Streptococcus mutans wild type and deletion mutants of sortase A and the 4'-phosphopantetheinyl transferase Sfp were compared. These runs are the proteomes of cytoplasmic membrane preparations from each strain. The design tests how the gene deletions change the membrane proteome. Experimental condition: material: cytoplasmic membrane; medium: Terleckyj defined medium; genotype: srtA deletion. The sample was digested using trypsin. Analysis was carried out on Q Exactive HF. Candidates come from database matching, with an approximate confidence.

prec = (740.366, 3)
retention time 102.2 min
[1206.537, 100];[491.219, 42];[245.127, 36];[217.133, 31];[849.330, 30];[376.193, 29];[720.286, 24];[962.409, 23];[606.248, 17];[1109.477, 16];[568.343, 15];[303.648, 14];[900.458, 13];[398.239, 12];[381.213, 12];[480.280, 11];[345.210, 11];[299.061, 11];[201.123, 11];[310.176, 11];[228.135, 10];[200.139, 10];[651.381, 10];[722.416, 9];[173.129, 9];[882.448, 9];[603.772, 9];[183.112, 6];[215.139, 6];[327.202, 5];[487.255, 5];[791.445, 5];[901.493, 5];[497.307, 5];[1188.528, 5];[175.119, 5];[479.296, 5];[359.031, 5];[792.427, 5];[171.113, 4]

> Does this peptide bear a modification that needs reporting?
Yes. To report: carbamidomethylation on C9.

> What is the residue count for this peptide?
The peptide has 20 residues.

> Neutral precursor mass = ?
It comes to 2218.076 Da, via (m/z − 1.00728) × 3.

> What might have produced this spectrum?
{"QVVAVATAC[+57.0215]IPFLENDDSNR": 0.99}

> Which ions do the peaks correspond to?
171.113 -> internal-VA; 175.119 -> y1; 200.139 -> a2; 217.133 -> internal-PF-CO; 228.135 -> b2; 245.127 -> internal-PF; 310.176 -> b3-NH3; 327.202 -> b3; 376.193 -> y3; 381.213 -> b4-NH3; 398.239 -> b4; 479.296 -> b5-H2O; 480.280 -> b5-NH3; 487.255 -> internal-PFLE; 491.219 -> y4; 497.307 -> b5; 568.343 -> b6; 603.772 -> y10^2; 606.248 -> y5; 651.381 -> b7-H2O; 720.286 -> y6; 722.416 -> b8-H2O; 849.330 -> y7; 882.448 -> b9-H2O; 900.458 -> b9; 962.409 -> y8; 1109.477 -> y9; 1188.528 -> y10-H2O; 1206.537 -> y10

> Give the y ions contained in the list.
y1, y3, y4, y5, y6, y7, y8, y9 and y10.

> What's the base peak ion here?
m/z 1206.537 is assigned as y10, that is, the last 10 residues (PFLENDDSNR), charge 1+.